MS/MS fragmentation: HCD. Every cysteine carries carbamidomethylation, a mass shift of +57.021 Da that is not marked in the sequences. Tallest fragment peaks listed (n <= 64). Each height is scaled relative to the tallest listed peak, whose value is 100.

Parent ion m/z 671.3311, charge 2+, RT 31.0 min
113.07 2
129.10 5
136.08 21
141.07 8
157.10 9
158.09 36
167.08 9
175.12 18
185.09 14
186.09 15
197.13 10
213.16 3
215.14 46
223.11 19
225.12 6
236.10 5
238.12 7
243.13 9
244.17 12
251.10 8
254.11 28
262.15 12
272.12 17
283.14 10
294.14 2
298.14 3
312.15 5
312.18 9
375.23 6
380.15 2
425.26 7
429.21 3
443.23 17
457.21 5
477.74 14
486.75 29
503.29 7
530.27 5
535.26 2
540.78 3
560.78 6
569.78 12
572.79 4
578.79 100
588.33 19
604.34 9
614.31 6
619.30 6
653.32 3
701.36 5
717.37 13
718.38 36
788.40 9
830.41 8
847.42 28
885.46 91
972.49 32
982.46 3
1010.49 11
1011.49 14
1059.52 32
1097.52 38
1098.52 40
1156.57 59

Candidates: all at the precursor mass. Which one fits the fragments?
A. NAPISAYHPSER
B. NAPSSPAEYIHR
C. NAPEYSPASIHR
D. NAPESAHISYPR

B, namely NAPSSPAEYIHR.

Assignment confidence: 0.99
Ions assigned:
imm Y 136.08
internal-PS-CO 157.10
a2+ 158.09
internal-PS-H2O 167.08
y1+ 175.12
internal-PS 185.09
b2+ 186.09
internal-PSS-H2O 254.11
internal-PSS 272.12
b3+ 283.14
internal-PAE 298.14
y2+ 312.18
y3+ 425.26
a5+ 429.21
y7++ 443.23
b5+ 457.21
y8-H2O++ 477.74
y8++ 486.75
y9++ 530.27
y10-H2O++ 569.78
y10++ 578.79
y4+ 588.33
y11++ 614.31
y5+ 717.37
y6+ 788.40
y7+ 885.46
y8+ 972.49
y9+ 1059.52
y10+ 1156.57